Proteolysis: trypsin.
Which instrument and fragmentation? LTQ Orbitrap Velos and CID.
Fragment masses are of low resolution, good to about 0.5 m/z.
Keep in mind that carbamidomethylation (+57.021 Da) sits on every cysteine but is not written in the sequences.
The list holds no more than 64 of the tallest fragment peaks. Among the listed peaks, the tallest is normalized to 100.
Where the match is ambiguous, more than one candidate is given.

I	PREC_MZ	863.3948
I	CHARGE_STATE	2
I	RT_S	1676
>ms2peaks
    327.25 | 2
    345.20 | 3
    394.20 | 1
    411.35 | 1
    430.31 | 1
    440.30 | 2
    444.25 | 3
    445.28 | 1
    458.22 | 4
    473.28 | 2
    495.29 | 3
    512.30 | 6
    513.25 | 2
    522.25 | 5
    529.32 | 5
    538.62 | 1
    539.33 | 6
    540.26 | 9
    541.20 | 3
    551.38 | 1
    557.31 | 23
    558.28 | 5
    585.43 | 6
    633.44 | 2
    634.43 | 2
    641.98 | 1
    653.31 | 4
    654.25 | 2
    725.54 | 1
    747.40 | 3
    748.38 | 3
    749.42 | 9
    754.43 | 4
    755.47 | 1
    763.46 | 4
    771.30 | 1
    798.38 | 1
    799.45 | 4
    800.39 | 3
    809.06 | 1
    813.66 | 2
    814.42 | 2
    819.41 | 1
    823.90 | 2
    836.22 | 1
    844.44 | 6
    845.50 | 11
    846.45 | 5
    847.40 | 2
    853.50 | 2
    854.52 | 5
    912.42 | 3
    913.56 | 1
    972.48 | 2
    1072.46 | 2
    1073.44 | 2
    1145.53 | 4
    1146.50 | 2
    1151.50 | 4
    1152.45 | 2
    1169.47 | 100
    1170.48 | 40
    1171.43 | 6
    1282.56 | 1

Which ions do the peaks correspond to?
y3: 394.20
y4: 495.29
y6: 653.31
y7: 754.43
y9: 912.42
y11: 1169.47
y11^2: 585.43
y14^2: 763.46
b4: 444.25
b5: 557.31
b9: 972.48
y11-H2O: 1151.50
b5-H2O: 539.33
b5-NH3: 540.26
a5: 529.32
b5-NH3 isotope: 541.20
b5 isotope: 558.28
y6 isotope: 654.25
y7 isotope: 755.47
y9 isotope: 913.56
y11 isotope: 1170.48

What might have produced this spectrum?
VTENIPCGTTGTTCSK - 0.99

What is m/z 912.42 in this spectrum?
The peak at m/z 912.42 is assigned to y9, which represents the last 9 residues (GTTGTTCSK), charge 1+.

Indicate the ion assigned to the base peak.
You are looking at y11 at m/z 1169.47, which corresponds to the last 11 residues (PCGTTGTTCSK), charge 1+.

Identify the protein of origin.
Mucin-5B (MUC5B, Q9HC84), residues 938 to 953.